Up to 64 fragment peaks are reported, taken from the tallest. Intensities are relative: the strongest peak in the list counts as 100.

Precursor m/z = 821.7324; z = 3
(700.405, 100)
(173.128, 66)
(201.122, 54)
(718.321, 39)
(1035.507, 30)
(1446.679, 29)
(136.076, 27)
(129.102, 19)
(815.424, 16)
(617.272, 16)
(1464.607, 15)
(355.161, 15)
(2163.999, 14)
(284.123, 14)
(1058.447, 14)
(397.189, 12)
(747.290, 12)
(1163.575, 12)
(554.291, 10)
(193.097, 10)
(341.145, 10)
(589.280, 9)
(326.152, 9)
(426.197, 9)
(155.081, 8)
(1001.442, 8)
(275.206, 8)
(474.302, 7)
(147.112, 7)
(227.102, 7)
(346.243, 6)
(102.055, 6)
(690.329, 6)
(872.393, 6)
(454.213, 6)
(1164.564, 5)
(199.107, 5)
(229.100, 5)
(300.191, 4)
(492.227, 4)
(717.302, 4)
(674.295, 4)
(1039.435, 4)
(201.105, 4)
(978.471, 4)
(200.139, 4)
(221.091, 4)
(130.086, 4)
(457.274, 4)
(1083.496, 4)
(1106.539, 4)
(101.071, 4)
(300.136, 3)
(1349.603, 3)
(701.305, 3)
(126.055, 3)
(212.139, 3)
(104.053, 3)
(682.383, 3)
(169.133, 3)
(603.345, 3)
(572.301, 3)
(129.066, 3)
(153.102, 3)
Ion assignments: y1 +K 147.112, y2 +K 275.206, y3 +A 346.243, y4 +Q 474.302, y5 +E 603.345, y6 +P 700.405, y7 +D 815.424, y9 +GY 1035.507, y10 +A 1106.539, y11 +G 1163.575, y14 +PGE 1446.679, y21 2163.999, b2 +SI 201.122, b3 +V 300.191, y1-H2O 129.102, y1-NH3 130.086, y4-NH3 457.274, y6-H2O 682.383, a2 173.128, int AG 129.066, int PG 155.081, int GY-CO 193.097, int TP 199.107, int AK 200.139, int PM-CO 201.105, int GY 221.091, int PE 227.102, int PM 229.100, int PGE 284.123, int PMA 300.136, int PPM 326.152, int PGEG 341.145, int PEQ 355.161, int PPMA 397.189, int PEQA 426.197, int PPMAG 454.213, int PEQAK 554.291, int PPMAGY 617.272, imm. Q 101.071, imm. E 102.055, imm. M 104.053, imm. Y 136.076
Top candidate: SIVPPMAGYTPGEGAGYDPEQAKK (confidence 99%)
Calculated monoisotopic mass: 2462.1788 Da
Precursor mass error: -1.4 ppm
Explained intensity: 78%
Bonds covered: 13 of 23
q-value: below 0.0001
Protein match: Solute-binding protein family 5 domain-containing protein (HMPREF9195_01266, A0AA87NS15)
Neutral mass: 2462.175 Da
Stretches of unproven order: S1-I2, P4-T10, P11-E13, G16-Y17

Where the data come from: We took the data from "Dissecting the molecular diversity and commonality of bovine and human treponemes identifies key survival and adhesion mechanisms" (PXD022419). Conditions of this sample: material: cell pellet. Protease used: trypsin. Instrument | Q Exactive.